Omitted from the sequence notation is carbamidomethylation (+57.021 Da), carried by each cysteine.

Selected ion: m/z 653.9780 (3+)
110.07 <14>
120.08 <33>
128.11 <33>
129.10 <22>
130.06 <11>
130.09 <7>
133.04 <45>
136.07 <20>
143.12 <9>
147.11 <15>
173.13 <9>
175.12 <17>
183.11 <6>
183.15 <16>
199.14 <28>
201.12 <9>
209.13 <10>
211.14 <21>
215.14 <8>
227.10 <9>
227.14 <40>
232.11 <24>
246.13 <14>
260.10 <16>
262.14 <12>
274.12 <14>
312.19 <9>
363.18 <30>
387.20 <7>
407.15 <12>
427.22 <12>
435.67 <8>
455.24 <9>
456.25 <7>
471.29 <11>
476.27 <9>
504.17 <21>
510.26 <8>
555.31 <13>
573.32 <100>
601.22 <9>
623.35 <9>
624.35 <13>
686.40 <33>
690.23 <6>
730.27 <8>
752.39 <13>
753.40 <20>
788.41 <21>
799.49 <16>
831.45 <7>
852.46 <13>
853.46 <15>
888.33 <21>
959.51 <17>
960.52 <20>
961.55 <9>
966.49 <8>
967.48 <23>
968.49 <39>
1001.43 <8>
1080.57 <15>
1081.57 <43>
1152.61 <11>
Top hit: CVEDPETGLCLLPLTDK
Match probability: 90%
Modifications: only the fixed ones
Elemental formula: C83H138N20O30S2
Monoisotopic mass: 1958.9329 Da
Precursor error: -10.6 ppm
Taxon: Homo sapiens
Observed mass: 1958.912 Da
Stretches of unproven order: C1-V2, E3-D4, T7-G8
Peak assignments: {"129.10": "y1-H2O", "130.09": "y1-NH3", "133.04": "a1", "147.11": "y1", "232.11": "a2", "260.10": "b2", "262.14": "y2", "312.19": "PLT internal", "363.18": "y3", "387.20": "LCL internal", "427.22": "PLTD internal", "476.27": "y4", "504.17": "b4", "555.31": "y5-H2O", "573.32": "y5", "601.22": "b5", "686.40": "y6", "730.27": "b6", "799.49": "y7", "888.33": "b8", "959.51": "y8", "960.52": "y8 13C"}

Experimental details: Biological source: Homo sapiens. Sample details: material: integrin adhesion complexes from keratinocytes; time: 72 h culture; extract: DTBP-crosslinked integrin adhesion complex isolation, in-gel trypsin digestion. Proteins were subjected to digestion with trypsin. Data were collected on Q Exactive HF.